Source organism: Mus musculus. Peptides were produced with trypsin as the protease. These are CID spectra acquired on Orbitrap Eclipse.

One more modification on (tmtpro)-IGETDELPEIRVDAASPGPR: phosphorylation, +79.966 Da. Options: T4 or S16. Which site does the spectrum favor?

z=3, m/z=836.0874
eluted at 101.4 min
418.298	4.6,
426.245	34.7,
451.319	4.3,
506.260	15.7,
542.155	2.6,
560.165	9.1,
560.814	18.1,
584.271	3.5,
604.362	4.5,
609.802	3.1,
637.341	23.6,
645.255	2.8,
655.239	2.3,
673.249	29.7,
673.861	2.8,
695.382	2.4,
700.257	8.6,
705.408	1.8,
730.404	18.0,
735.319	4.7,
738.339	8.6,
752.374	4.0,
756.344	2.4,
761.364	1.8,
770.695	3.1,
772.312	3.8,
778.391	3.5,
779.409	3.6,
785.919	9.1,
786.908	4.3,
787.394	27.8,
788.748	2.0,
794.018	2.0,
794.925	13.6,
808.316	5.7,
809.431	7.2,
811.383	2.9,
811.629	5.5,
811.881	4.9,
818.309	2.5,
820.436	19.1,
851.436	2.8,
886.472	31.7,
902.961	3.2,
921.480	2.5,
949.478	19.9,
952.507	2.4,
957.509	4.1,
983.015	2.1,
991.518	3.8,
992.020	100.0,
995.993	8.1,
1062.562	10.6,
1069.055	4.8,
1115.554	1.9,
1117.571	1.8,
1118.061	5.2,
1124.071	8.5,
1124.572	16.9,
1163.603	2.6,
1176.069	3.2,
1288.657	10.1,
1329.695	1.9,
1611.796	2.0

S16 fits b5 at 820.436, b13 2+ at 886.472 and b6 at 949.478; the alternative, T4, fails to. The site is S16: (tmtpro)-IGETDELPEIRVDAAS(ph)PGPR.

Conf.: confident
What each peak is:
418.298  b1
426.245  y4
560.814  y11-H3PO4 2+
604.362  b3
609.802  y11 2+
637.341  y7-H3PO4
673.861  y13-H3PO4 2+
705.408  b4
730.404  y14-H3PO4 2+
735.319  y7
752.374  y8-H3PO4
794.925  y15-H3PO4 2+
820.436  b5
851.436  y9-H3PO4
886.472  b13 2+
902.961  y17-H3PO4 2+
921.480  a6
949.478  b6
957.509  b15 2+
992.020  b16-H3PO4 2+
995.993  y19-H3PO4 2+
1062.562  b7
1069.055  b18-H3PO4 2+
1288.657  b9